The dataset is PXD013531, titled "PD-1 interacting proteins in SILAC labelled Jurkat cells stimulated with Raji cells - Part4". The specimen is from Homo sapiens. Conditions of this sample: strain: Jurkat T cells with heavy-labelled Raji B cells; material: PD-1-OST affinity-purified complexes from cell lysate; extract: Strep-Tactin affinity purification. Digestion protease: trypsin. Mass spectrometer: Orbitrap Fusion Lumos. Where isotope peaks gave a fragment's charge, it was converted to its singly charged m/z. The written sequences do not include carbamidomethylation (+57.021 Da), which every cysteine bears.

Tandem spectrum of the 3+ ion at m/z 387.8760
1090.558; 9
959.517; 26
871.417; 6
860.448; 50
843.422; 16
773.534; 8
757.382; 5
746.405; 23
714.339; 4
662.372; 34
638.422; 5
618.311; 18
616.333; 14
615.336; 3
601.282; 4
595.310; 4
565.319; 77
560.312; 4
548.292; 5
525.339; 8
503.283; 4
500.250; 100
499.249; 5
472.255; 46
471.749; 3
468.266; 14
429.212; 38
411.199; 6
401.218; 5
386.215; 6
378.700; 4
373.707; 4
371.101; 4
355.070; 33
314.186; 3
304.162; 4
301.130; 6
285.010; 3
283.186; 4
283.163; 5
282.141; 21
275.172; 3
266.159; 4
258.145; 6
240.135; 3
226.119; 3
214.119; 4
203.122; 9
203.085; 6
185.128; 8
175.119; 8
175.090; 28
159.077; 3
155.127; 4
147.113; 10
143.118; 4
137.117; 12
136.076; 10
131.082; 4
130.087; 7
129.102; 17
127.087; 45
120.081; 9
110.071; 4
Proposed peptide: R[Label:13C(6)15N(4)]DFAPPGQQK[Label:13C(6)15N(2)]
P(correct): 0.99
Other contenders: nothing close
PTMs: a heavy SILAC label on R1 and a heavy SILAC label on K10
Precursor error: +0.4 ppm
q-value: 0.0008
Organism: Homo sapiens
Measured neutral mass: 1160.606 Da
Stretches of unproven order: R1-D2, G7-Q8
Ions assigned:
y1 155.127
y2 283.186
y4 468.266
y5 565.319
y5++ 283.163
y6 662.372
b2 282.141
b3 429.212
b4 500.250
y1-H2O 137.117
y2-NH3 266.159
y5-NH3 548.292
b3-H2O 411.199
a3 401.218
a4 472.255
imm. F 120.081